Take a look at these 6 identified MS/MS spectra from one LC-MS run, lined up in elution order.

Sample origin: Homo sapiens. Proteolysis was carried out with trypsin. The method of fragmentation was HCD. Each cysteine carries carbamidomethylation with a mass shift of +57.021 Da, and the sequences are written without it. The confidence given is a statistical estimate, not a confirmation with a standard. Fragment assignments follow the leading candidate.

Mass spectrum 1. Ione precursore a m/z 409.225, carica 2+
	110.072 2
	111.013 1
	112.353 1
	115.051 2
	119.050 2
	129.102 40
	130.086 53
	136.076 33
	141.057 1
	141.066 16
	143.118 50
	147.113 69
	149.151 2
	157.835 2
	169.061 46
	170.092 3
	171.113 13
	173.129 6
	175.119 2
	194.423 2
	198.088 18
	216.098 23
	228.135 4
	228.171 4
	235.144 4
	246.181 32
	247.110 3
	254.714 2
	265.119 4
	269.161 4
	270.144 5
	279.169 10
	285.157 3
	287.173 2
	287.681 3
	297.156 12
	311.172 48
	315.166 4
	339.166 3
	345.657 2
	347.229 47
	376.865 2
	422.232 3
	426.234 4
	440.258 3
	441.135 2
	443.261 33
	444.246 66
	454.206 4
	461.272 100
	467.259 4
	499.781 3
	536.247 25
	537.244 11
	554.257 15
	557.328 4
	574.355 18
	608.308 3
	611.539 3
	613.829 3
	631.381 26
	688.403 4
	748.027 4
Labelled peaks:
internal GG: 115.051
y1-H2O: 129.102
y1-NH3: 130.086
internal GL-CO: 143.118
y1: 147.113
b2-H2O: 169.061
internal GL: 171.113
a3: 216.098
internal LN: 228.135
y2-H2O: 228.171
y2: 246.181
y5-NH3²⁺: 279.169
internal GLN: 285.157
y5²⁺: 287.681
internal NTV-H2O: 297.156
internal NTV: 315.166
b4-H2O: 339.166
y3: 347.229
y4-H2O: 443.261
y4-NH3: 444.246
y4: 461.272
b6-H2O: 554.257
y5-NH3: 557.328
y5: 574.355
y6: 631.381
y7: 688.403
Assignment: EGGLNTVK
Posterior probability: 0.99
Other candidates: none found

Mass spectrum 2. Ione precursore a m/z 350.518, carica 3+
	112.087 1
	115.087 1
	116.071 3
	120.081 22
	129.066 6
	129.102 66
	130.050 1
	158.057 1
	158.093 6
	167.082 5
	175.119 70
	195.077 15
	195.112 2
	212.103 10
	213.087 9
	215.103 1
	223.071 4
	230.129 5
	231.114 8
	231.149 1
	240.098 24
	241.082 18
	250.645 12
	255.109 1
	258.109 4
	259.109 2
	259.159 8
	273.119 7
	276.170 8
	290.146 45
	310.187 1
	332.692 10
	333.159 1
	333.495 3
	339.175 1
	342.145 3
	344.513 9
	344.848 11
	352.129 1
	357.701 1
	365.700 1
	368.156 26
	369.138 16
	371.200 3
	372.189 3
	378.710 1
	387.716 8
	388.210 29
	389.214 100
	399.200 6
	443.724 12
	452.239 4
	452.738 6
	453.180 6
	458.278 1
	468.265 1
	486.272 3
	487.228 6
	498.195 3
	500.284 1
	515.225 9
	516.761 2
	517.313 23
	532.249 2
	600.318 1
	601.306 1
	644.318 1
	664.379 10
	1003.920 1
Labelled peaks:
imm. R-NH3: 112.087
imm. F: 120.081
y1-NH3: 158.093
y1: 175.119
y3²⁺: 195.112
internal VD: 215.103
b2-H2O: 240.098
b2-NH3: 241.082
y4-NH3²⁺: 250.645
b2: 258.109
y4²⁺: 259.159
y2-NH3: 273.119
internal FK: 276.170
y2: 290.146
y5²⁺: 332.692
p-H2O³⁺: 344.513
p-H2O³⁺ 13C: 344.848
b3-H2O: 368.156
b3-NH3: 369.138
y3-H2O: 371.200
y3-NH3: 372.189
y6-H2O²⁺: 387.716
y6-NH3²⁺: 388.210
y3: 389.214
y7-H2O²⁺: 452.239
y4-NH3: 500.284
b4-H2O: 515.225
y4: 517.313
y5: 664.379
Assignment: QEQFKVDR
Posterior probability: 0.99
Other candidates: none found

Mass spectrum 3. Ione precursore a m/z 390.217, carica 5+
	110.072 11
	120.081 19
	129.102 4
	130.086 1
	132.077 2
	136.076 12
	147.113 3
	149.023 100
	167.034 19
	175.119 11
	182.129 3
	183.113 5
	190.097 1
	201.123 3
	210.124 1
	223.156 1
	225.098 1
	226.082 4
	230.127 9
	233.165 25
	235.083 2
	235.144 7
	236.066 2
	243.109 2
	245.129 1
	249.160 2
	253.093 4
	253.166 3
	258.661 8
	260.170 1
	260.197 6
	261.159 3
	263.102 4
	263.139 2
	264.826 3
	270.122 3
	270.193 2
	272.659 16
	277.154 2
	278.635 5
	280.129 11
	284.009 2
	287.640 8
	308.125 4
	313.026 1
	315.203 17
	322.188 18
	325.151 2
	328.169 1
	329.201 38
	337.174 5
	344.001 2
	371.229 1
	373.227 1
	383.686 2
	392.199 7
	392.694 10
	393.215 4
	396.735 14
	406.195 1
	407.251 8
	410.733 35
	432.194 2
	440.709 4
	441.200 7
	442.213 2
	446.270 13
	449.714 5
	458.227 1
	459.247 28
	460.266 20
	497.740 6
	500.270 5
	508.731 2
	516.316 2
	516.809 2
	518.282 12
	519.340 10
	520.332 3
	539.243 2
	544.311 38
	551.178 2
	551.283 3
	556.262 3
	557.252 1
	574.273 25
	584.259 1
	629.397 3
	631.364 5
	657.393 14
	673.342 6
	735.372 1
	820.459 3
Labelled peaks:
imm. H: 110.072
imm. F: 120.081
imm. Y: 136.076
y1: 175.119
internal DH-CO: 225.098
y3²⁺: 230.127
internal YV-CO: 235.144
internal NQ: 243.109
internal IY-CO: 249.160
internal DH: 253.093
b2-NH3: 253.166
internal YV: 263.139
b2: 270.193
b4²⁺: 272.659
internal IY: 277.154
y4-H2O²⁺: 278.635
y4²⁺: 287.640
y2: 322.188
y5-H2O²⁺: 328.169
b5²⁺: 329.201
y5²⁺: 337.174
y6-H2O²⁺: 392.199
y6-NH3²⁺: 392.694
b3: 407.251
b6²⁺: 410.733
y7-NH3²⁺: 449.714
y7²⁺: 458.227
y3: 459.247
b7²⁺: 460.266
a4: 516.316
b8²⁺: 516.809
b4: 544.311
y4-H2O: 556.262
y4-NH3: 557.252
y4: 574.273
a5: 629.397
b5: 657.393
y5: 673.342
b6: 820.459
Assignment: IRHHIYVLNQVDHFR
Posterior probability: 0.99
Other candidates: none found

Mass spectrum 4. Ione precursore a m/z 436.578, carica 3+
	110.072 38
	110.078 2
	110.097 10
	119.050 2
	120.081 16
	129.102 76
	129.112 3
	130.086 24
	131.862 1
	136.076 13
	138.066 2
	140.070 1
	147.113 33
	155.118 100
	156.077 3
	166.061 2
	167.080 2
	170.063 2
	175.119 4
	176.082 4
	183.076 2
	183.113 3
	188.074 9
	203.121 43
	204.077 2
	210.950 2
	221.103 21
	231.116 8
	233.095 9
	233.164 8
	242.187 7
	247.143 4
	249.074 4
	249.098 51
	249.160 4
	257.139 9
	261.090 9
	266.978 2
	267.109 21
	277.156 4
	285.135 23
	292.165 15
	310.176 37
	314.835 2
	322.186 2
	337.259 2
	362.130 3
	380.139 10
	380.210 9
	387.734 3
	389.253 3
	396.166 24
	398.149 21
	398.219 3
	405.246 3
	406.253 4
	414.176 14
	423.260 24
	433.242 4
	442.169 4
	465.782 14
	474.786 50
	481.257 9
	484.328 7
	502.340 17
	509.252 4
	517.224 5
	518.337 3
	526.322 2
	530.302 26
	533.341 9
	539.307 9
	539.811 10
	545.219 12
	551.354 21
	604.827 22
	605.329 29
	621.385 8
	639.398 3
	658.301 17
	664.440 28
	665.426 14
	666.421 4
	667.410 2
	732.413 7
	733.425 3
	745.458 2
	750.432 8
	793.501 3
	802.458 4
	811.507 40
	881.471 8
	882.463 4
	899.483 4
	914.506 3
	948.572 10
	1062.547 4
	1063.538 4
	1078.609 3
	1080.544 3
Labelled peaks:
imm. H: 110.072
imm. F: 120.081
y1-H2O: 129.102
y1-NH3: 130.086
imm. Y: 136.076
y1: 147.113
a2: 203.121
b2: 231.116
y2-H2O: 292.165
y2: 310.176
internal MEH-H2O: 380.139
internal FIK: 389.253
internal EHF-H2O: 396.166
internal MEH: 398.149
internal HFI: 398.219
y6²⁺: 406.253
internal EHF: 414.176
y3: 423.260
y7²⁺: 474.786
internal FIKL: 502.340
y8-H2O²⁺: 530.302
y4-H2O: 533.341
y8²⁺: 539.307
y8²⁺ 13C: 539.811
internal MEHF: 545.219
y4: 551.354
y9²⁺: 604.827
y9²⁺ 13C: 605.329
y5: 664.440
y6: 811.507
y7: 948.572
Assignment: VMEHFIKLYK
Posterior probability: 0.99
Other candidates: none found

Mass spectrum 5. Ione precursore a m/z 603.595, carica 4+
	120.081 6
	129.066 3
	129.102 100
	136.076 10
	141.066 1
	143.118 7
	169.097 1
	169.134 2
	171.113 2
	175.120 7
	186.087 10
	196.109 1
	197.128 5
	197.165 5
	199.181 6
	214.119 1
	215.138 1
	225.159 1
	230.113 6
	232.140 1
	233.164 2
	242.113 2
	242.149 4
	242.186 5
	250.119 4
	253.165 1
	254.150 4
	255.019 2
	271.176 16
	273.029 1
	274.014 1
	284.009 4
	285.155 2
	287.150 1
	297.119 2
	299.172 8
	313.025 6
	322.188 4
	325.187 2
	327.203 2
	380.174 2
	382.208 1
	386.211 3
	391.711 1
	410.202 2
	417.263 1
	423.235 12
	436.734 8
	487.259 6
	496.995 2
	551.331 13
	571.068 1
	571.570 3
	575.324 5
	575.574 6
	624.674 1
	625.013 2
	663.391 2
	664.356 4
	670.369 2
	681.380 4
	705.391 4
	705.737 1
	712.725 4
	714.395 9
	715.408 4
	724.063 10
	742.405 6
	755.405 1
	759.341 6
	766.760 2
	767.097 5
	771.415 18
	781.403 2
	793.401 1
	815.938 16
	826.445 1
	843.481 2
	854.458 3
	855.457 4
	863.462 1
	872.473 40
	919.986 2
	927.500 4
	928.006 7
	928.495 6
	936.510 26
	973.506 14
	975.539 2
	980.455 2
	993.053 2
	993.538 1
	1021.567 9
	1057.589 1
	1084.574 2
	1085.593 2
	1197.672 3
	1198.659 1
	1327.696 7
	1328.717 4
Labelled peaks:
imm. F: 120.081
internal GA: 129.066
imm. Y: 136.076
internal GL-CO: 143.118
internal GL: 171.113
y1: 175.120
internal GAG: 186.087
internal IT-H2O: 197.128
internal IT: 215.138
b2-NH3: 225.159
internal PSG: 242.113
internal LQ: 242.149
b2: 242.186
internal GLQ: 299.172
y2: 322.188
y6²⁺: 386.211
internal LFR: 417.263
y3: 423.235
y7²⁺: 436.734
y8²⁺: 487.259
y4: 551.331
y21⁴⁺: 575.324
y21⁴⁺ 13C: 575.574
y16³⁺: 624.674
y16³⁺ 13C: 625.013
b13²⁺: 663.391
y12²⁺: 664.356
y18³⁺: 681.380
y5: 714.395
y20³⁺: 724.063
y13²⁺: 742.405
y21³⁺: 766.760
y21³⁺ 13C: 767.097
y6: 771.415
y14²⁺: 815.938
y7-H2O: 854.458
y7-H2O 13C: 855.457
y7: 872.473
y16-H2O²⁺: 927.500
y16-NH3²⁺: 928.006
y16²⁺: 936.510
y8: 973.506
y17²⁺: 993.053
y18²⁺: 1021.567
y20²⁺: 1085.593
y12: 1327.696
Assignment: IKGAGLQLFRPSGITTGYKTFR
Posterior probability: 0.99
Other candidates: none found

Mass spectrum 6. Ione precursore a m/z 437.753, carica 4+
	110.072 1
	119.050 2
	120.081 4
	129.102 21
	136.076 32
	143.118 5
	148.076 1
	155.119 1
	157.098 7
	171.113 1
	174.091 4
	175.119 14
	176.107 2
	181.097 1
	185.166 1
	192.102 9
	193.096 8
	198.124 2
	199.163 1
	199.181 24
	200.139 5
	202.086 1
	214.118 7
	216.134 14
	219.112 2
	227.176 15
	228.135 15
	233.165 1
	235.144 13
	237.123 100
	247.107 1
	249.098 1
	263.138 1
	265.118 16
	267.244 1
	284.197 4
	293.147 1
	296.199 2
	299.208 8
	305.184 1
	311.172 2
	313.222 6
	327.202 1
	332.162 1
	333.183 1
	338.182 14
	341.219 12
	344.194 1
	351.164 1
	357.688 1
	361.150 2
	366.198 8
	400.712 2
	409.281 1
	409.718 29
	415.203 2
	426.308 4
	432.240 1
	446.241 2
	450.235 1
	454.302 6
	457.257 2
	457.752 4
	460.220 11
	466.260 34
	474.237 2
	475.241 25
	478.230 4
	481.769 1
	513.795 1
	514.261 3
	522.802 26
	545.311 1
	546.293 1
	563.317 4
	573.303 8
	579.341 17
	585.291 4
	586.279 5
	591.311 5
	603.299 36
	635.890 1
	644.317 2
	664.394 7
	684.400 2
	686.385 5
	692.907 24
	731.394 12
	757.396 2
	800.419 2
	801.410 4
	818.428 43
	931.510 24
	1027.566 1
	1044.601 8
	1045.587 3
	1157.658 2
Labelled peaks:
imm. H: 110.072
internal VG-CO: 129.102
imm. Y: 136.076
internal GI-CO: 143.118
internal VG: 157.098
internal GI: 171.113
y1: 175.119
internal SK-H2O: 198.124
internal IL-CO: 199.181
internal VGG: 214.118
internal SK: 216.134
internal IL: 227.176
internal GGI: 228.135
internal YV-CO: 235.144
a2: 237.123
b2-H2O: 247.107
internal YV: 263.138
b2: 265.118
internal GIL: 284.197
y7³⁺: 311.172
internal VGGI: 327.202
y2: 338.182
internal GGIL: 341.219
internal SKQ: 344.194
y5-NH3²⁺: 357.688
y5²⁺: 366.198
y6-H2O²⁺: 400.712
y6²⁺: 409.718
a5: 450.235
y7-H2O²⁺: 457.257
b5-H2O: 460.220
y7²⁺: 466.260
y3: 475.241
b5: 478.230
y8-H2O²⁺: 513.795
y8²⁺: 522.802
a6: 563.317
b6-H2O: 573.303
y9²⁺: 579.341
y4-H2O: 585.291
y4-NH3: 586.279
b6: 591.311
y4: 603.299
y10²⁺: 635.890
y11²⁺: 664.394
y12-NH3²⁺: 684.400
b7-H2O: 686.385
y12²⁺: 692.907
y5: 731.394
y6-H2O: 800.419
y6: 818.428
y7: 931.510
y8-NH3: 1027.566
y8: 1044.601
Assignment: TYVGGILLLSKQHYR
Posterior probability: 0.99
Other candidates: none found